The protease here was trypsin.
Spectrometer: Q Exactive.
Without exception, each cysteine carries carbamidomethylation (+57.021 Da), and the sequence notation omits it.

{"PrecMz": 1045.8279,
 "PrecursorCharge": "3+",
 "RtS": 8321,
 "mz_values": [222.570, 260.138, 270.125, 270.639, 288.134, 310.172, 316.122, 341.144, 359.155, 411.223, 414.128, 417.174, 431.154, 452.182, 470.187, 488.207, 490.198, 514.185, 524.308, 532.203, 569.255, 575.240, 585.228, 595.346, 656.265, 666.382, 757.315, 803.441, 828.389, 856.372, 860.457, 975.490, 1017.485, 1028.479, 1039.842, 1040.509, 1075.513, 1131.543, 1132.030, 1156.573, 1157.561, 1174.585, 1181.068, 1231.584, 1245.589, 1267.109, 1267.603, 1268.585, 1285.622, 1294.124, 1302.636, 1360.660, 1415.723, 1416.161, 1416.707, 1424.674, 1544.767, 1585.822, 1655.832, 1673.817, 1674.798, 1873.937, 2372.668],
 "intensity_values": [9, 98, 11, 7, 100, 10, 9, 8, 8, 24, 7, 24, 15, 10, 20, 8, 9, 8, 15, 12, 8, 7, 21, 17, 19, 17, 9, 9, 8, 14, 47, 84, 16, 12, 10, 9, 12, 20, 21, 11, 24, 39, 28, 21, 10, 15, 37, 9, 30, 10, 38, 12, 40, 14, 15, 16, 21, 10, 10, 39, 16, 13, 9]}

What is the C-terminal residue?
Lysine (K)

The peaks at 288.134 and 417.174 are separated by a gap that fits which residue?
Difference 129.040, in line with glutamate (E) (residue mass 129.043).

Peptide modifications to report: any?
Yep: deamidation on N20.

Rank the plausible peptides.
TWEDAATVLDCTVEELQQAN[Deamidated]GHAALTYK [confident]

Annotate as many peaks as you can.
260.138: a2, 270.125: b2-H2O, 288.134: b2, 310.172: y2, 359.155: internal DAAT, 411.223: y3, 417.174: b3, 431.154: internal WED, 490.198: internal LDCT, 514.185: b4-H2O, 524.308: y4, 532.203: b4, 585.228: b5-H2O, 595.346: y5, 656.265: b6-H2O, 666.382: y6, 757.315: b7-H2O, 803.441: y7, 828.389: y15-H2O++, 856.372: b8-H2O, 860.457: y8, 975.490: y9, 1017.485: y18++, 1131.543: y20++, 1156.573: y11-H2O, 1157.561: y11-NH3, 1174.585: y11, 1181.068: y21++, 1231.584: y22++, 1267.109: y23++, 1267.603: y23++ isotope, 1285.622: y12-NH3, 1294.124: y24-NH3++, 1302.636: y12, 1415.723: y13, 1416.161: y26-NH3++, 1424.674: y26++, 1544.767: y14, 1655.832: y15-H2O, 1673.817: y15, 1873.937: y17

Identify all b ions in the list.
b2, b3 and b4.

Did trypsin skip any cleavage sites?
None present.